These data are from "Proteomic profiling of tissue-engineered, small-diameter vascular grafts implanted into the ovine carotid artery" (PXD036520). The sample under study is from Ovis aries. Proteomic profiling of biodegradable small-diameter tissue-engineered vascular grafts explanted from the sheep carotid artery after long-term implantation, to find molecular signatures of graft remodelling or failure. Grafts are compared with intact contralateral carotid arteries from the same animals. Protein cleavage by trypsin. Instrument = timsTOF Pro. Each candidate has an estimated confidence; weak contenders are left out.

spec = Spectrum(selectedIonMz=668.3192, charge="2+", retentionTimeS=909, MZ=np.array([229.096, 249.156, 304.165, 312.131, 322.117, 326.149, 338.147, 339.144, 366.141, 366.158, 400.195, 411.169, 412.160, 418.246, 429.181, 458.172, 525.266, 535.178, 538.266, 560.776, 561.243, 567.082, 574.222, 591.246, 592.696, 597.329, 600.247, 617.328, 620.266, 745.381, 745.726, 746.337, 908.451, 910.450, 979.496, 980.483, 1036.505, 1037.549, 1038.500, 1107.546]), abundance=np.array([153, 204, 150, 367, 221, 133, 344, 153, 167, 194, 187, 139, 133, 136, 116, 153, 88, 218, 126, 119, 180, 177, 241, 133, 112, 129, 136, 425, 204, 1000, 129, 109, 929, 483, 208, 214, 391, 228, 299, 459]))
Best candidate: GGNAGAYGAEALER (prob. 99%)
PTMs: none; Formula: C55H86N18O21; Precursor mass error: +1.8 ppm; Share of listed intensity explained: 45%; Cleavages seen: 7 of 13; Termini: one end was not made by the enzyme; Order taken from the database: G1-N3, G8-A9, E10-L12, E13-R14
Peak labels: [(745.381, "y7"), (908.451, "y8"), (1107.546, "y11"), (617.328, "y5"), (1036.505, "y10"), (574.222, "b7-NH3"), (979.496, "y9"), (229.096, "b3"), (339.144, "b5-H2O"), (304.165, "y2"), (411.169, "b6-NH3"), (591.246, "b7")]